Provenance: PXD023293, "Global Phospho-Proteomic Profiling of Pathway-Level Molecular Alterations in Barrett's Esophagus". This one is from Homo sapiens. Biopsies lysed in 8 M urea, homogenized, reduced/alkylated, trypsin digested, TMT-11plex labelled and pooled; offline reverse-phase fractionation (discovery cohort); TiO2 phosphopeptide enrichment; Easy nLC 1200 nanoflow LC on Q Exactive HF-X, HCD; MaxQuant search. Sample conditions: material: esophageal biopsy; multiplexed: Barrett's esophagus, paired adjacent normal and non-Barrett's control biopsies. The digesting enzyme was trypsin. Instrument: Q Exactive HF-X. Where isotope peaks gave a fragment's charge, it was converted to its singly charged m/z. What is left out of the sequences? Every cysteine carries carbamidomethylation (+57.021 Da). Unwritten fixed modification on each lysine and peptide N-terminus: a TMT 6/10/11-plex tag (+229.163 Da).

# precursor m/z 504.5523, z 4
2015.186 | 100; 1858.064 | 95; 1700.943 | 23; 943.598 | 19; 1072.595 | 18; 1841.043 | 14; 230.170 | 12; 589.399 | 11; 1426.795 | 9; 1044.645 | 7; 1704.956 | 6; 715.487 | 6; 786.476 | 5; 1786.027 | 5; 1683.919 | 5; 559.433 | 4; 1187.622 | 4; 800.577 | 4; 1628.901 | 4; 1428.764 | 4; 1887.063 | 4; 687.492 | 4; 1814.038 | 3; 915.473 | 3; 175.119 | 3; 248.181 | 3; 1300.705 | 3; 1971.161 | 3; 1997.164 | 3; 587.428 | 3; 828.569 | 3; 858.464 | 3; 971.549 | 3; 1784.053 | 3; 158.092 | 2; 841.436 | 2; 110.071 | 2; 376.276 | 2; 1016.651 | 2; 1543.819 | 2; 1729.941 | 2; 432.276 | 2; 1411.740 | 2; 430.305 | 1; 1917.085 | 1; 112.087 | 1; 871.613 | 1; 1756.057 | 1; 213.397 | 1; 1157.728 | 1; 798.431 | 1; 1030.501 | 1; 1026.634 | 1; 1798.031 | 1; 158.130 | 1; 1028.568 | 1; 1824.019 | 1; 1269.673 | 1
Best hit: KQLDTLGN[Ammonia-loss]DKGR
ID confidence: 70%
Fragment ions:
2015.186 | 100 precursor; 1858.064 | 95 ?; 1700.943 | 23 ?; 943.598 | 19 b4; 1072.595 | 18 y8; 1841.043 | 14 ?; 230.170 | 12 whole tag; 589.399 | 11 y3; 1426.795 | 9 b9; 1044.645 | 7 b5; 1704.956 | 6 ?; 715.487 | 6 b2; 786.476 | 5 ?; 1786.027 | 5 ?; 1683.919 | 5 ?; 559.433 | 4 a1; 1187.622 | 4 y9; 800.577 | 4 a3; 1628.901 | 4 ?; 1428.764 | 4 y11; 1887.063 | 4 ?; 687.492 | 4 a2; 1814.038 | 3 ?; 915.473 | 3 ?; 175.119 | 3 y1; 248.181 | 3 ?; 1300.705 | 3 y10; 1971.161 | 3 ?; 1997.164 | 3 ?; 587.428 | 3 b1; 828.569 | 3 b3; 858.464 | 3 y6; 971.549 | 3 y7; 1784.053 | 3 b10; 158.092 | 2 y1-NH3; 841.436 | 2 y6-NH3; 110.071 | 2 ?; 376.276 | 2 ?; 1016.651 | 2 a5; 1543.819 | 2 ?; 1729.941 | 2 ?; 432.276 | 2 ?; 1411.740 | 2 y11-NH3; 430.305 | 1 ?; 1917.085 | 1 ?; 112.087 | 1 imm R-NH3; 871.613 | 1 ?; 1756.057 | 1 a10; 213.397 | 1 ?; 1157.728 | 1 b6; 798.431 | 1 ?; 1030.501 | 1 ?; 1026.634 | 1 b5-H2O; 1798.031 | 1 ?; 158.130 | 1 ?; 1028.568 | 1 ?; 1824.019 | 1 ?; 1269.673 | 1 ?